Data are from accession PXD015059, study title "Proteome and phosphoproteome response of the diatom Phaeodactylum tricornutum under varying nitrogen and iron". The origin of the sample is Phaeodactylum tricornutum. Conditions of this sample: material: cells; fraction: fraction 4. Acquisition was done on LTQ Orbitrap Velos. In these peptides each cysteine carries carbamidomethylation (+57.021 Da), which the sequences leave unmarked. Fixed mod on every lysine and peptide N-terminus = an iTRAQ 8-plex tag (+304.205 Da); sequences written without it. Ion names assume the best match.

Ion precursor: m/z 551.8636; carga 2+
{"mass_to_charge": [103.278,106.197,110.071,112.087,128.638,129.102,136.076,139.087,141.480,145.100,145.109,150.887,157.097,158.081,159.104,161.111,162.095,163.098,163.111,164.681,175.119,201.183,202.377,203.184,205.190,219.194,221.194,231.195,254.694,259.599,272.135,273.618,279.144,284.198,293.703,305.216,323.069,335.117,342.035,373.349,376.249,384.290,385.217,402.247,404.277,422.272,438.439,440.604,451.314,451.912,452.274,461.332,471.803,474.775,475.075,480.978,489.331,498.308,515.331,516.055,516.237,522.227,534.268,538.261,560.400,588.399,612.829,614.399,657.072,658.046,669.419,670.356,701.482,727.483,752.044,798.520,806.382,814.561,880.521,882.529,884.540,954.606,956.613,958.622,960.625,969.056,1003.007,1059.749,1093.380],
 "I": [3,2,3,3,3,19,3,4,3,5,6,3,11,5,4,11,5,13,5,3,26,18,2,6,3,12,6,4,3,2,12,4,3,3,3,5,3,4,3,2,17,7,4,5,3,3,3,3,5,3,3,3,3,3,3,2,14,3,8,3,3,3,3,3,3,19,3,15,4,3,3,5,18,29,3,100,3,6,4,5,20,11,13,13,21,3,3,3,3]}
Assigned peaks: {"175.119": "y1", "402.247": "y3", "515.331": "y4", "614.399": "y5", "727.483": "y6", "376.249": "b1", "489.331": "b2", "588.399": "b3", "701.482": "b4", "814.561": "b5", "272.135": "y2-NH3", "385.217": "y3-NH3", "498.308": "y4-NH3", "461.332": "a2", "560.400": "a3", "112.087": "imm R-NH3", "305.216": "whole tag"}
Suggested sequence: ALVLLNR - 99%
Modifications: only the fixed ones
Monoisotopic mass: 1101.7177 Da
Error: -4.6 ppm
Stretches of unproven order: none